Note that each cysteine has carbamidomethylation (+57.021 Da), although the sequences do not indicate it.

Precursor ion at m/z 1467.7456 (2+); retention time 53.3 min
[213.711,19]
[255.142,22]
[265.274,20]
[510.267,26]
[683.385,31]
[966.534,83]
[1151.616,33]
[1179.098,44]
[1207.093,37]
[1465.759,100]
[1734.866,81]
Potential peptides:
1. GPTGPIGPP(ox)GPAGQPGDKGEGGAP(ox)GLP(ox)GIAGPR | 0.30
Identified fragments:
[213.711,19] [n/a]
[255.142,22] [y2-NH3]
[265.274,20] [n/a]
[510.267,26] [n/a]
[683.385,31] [y7]
[966.534,83] [y10]
[1151.616,33] [y13]
[1179.098,44] [n/a]
[1207.093,37] [n/a]
[1465.759,100] [y16]
[1734.866,81] [y19]

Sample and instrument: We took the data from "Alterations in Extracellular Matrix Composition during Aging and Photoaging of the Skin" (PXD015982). Sample origin: Homo sapiens. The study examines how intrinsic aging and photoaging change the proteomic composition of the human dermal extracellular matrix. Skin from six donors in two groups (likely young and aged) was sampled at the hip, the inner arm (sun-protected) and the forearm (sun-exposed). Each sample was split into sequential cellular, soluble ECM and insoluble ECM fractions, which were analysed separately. Sample conditions: material: skin, forearm (sun-exposed); extract: insoluble ECM fraction (CNBr digest). Peptides were produced with trypsin as the protease. Acquisition was done on LTQ Orbitrap Velos.